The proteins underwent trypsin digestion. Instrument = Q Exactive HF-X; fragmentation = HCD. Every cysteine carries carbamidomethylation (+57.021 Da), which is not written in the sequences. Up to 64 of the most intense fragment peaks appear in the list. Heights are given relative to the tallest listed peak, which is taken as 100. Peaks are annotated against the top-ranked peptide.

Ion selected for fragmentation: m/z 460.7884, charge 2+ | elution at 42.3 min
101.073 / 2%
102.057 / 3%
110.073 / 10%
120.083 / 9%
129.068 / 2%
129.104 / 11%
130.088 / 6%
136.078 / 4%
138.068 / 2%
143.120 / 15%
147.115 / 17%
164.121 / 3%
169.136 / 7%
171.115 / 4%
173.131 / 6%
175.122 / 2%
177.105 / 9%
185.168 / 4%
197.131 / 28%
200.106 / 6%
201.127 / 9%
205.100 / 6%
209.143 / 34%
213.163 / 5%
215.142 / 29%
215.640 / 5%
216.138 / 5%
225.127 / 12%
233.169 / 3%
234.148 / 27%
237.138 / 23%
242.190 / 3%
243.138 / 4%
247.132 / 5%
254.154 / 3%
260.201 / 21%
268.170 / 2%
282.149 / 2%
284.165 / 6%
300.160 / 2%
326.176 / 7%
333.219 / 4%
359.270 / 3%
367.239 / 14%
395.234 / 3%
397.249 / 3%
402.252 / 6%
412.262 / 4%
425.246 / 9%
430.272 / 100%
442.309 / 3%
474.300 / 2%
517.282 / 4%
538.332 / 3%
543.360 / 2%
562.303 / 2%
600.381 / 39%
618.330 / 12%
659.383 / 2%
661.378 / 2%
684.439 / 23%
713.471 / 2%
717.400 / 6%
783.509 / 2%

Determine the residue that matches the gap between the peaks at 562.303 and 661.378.
The step is 99.075; valine (V) has residue mass 99.068 and matches it.

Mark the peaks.
209.143 -> a2+; 684.439 -> y6+; 237.138 -> b2+; 260.201 -> y2+; 147.115 -> y1+; 129.104 -> y1-H2O+; 110.073 -> H immonium; 425.246 -> int. VPLD; 326.176 -> int. PLD; 130.088 -> y1-NH3+; 242.190 -> y2-H2O+; 538.332 -> int. PLDVL; 359.270 -> y3+; 562.303 -> b5+; 661.378 -> b6+; 474.300 -> y4+; 783.509 -> y7+

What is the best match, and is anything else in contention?
HVPLDVLK, very strong
Probably mixed in: GFVTDIGGR, charge 2, m/z 461.25; its peaks: 175.122 -> y1+; 205.100 -> b2+; 402.252 -> y4+; 517.282 -> y5+; 618.330 -> y6+; 717.400 -> y7+